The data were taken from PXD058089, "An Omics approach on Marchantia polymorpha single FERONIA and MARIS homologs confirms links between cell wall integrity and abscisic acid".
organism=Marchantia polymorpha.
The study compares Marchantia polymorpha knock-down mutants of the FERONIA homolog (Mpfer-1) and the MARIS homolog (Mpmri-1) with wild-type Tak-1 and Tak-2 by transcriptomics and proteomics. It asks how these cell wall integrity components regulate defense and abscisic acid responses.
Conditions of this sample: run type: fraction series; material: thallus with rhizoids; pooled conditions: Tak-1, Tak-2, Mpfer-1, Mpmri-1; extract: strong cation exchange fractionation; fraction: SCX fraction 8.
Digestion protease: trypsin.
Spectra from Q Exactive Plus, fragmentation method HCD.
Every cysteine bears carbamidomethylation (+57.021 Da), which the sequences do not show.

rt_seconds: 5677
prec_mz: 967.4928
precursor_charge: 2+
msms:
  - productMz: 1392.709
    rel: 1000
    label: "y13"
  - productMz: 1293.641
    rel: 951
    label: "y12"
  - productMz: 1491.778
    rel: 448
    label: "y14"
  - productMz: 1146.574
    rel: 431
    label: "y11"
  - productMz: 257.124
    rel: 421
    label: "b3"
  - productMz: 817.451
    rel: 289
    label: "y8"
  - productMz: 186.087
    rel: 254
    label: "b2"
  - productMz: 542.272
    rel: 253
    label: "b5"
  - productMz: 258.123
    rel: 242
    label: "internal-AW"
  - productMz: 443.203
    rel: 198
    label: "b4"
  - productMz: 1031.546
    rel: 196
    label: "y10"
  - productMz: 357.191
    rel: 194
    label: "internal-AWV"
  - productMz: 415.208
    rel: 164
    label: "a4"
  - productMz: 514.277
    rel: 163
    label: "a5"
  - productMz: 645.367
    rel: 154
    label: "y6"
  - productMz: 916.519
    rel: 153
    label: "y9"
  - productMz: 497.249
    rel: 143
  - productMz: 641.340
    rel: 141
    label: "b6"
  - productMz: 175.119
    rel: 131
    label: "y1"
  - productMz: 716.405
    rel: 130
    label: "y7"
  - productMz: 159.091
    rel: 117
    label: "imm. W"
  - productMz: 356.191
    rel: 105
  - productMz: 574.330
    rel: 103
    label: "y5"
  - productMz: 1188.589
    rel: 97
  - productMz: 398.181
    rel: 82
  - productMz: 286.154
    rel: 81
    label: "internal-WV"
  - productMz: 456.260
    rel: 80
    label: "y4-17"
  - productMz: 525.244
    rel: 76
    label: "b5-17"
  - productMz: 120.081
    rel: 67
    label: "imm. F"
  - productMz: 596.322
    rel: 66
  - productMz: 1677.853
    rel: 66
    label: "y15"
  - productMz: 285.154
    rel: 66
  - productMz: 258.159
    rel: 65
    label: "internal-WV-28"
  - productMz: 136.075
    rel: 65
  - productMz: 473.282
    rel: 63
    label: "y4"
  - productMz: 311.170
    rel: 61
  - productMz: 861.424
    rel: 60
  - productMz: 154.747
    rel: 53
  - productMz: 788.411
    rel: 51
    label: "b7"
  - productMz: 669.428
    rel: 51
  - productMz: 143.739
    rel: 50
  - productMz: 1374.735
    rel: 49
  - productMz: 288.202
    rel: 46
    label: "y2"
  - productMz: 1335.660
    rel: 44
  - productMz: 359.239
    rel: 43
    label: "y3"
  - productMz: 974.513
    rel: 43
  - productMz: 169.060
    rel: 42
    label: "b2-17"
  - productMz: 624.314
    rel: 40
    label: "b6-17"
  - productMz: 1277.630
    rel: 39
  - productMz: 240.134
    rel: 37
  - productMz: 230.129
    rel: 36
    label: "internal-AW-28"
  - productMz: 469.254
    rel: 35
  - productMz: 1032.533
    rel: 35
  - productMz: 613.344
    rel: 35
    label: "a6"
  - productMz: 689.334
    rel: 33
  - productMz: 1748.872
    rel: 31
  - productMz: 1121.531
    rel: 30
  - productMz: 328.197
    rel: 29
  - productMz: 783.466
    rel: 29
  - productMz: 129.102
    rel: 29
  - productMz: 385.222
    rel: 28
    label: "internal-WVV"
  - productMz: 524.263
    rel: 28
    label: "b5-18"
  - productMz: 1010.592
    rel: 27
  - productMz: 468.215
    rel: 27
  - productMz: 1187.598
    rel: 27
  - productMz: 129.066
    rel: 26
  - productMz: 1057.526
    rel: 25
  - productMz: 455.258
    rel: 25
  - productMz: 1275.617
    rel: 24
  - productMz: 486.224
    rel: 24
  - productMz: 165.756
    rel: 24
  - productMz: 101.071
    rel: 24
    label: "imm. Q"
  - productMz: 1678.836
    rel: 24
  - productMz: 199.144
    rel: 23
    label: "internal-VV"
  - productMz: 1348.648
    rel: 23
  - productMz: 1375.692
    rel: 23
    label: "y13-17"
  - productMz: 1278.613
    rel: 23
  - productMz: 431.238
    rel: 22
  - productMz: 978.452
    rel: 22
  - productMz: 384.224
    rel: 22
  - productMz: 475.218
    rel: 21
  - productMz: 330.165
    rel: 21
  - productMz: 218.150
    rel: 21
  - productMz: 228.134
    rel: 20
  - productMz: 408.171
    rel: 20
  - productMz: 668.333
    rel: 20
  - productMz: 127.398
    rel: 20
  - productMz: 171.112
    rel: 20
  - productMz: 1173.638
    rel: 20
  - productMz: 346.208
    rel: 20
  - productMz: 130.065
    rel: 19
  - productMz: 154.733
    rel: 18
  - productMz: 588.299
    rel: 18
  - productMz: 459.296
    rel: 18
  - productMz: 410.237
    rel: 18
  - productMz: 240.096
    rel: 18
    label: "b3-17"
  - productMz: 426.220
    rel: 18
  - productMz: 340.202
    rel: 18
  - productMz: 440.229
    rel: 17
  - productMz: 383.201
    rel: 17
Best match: GQAWVVFDDVTAATNALR 99%
PTMs: none | Matched intensity: 77% | Bond coverage: 16 of 17 | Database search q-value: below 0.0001 | Protein match: RRM domain-containing protein (AXG93_3352s1020, A0A176VE80) | Protein positions: 52-69 | Order not shown by the fragments: G1-Q2